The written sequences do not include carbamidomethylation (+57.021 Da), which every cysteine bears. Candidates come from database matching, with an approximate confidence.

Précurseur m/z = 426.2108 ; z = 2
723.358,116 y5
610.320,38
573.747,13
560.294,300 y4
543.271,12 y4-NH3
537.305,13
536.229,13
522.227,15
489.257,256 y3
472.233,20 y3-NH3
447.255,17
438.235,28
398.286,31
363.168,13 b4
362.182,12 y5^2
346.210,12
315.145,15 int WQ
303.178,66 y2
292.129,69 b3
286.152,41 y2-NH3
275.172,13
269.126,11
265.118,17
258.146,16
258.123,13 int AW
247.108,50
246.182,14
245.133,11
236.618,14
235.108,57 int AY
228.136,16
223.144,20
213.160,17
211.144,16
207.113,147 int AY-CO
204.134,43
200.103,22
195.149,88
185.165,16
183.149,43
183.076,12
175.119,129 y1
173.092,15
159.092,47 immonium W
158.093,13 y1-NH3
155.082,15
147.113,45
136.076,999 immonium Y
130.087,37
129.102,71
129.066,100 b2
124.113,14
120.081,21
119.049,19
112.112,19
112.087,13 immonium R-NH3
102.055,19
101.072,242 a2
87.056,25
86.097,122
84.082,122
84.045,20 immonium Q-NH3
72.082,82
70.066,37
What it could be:
  GAYAWQR, 0.99
Modifications: none
Precursor error: -1.8 ppm
Intensity explained: 68%
Backbone bonds with an ion: 5 of 6
Source protein: Lipoprotein (MXAN_0659, Q1DEJ6)
Residues: 476-482
Species: Myxococcus xanthus
Measured neutral mass: 850.407 Da
Residues whose order the peaks leave open: G1-A2

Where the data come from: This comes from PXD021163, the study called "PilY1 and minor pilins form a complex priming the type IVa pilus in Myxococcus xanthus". The analysed material came from Myxococcus xanthus DK 1622. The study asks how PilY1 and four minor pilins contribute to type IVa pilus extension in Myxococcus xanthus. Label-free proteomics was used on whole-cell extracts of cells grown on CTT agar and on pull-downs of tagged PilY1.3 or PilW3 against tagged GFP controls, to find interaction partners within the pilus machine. Experimental condition: strain: DK1622 derivative. Proteolytic enzyme: trypsin. The mass spectrometer was Q Exactive.